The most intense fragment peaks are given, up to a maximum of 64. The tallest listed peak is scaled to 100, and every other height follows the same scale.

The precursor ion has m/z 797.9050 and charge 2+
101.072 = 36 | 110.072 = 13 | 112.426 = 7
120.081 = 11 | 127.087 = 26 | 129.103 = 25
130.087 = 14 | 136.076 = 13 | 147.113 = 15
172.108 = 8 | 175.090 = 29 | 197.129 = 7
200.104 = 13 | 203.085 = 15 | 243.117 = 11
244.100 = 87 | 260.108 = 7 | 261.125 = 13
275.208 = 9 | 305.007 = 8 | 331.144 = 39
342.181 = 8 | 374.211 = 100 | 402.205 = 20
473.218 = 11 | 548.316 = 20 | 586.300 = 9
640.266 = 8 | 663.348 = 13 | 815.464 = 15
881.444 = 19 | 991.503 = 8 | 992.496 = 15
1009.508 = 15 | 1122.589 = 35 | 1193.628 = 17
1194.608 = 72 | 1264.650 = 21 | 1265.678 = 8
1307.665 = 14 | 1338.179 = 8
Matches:
* AMQAALQAFDSWKK (confidence 99%)
Modifications: none | Calculated mass: 1593.7973 Da | Precursor error: -1.2 ppm | Bonds covered: 10 of 13 | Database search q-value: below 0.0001 | Source protein: 1-pyrroline-5-carboxylate dehydrogenase (rocA, P39634) | Species: Bacillus subtilis | Observed mass: 1593.795 Da | Order taken from the database: A1-M2, A8-F9, S11-W12
What each peak is: 147.113 -> y1+; 275.208 -> y2+; 548.316 -> y4+; 663.348 -> y5+; 881.444 -> y7+; 1009.508 -> y8+; 1122.589 -> y9+; 1193.628 -> y10+; 1264.650 -> y11+; 203.085 -> b2+; 331.144 -> b3+; 473.218 -> b5+; 586.300 -> b6+; 129.103 -> y1-H2O+; 130.087 -> y1-NH3+; 991.503 -> y8-H2O+; 992.496 -> y8-NH3+; 175.090 -> a2+; 101.072 -> Imm-Q; 120.081 -> Imm-F

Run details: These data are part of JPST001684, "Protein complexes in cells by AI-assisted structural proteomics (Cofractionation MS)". The sample is from Bacillus subtilis subsp. subtilis str. 168. The sample: strain: 168. Digest: trypsin. The data come from Q Exactive.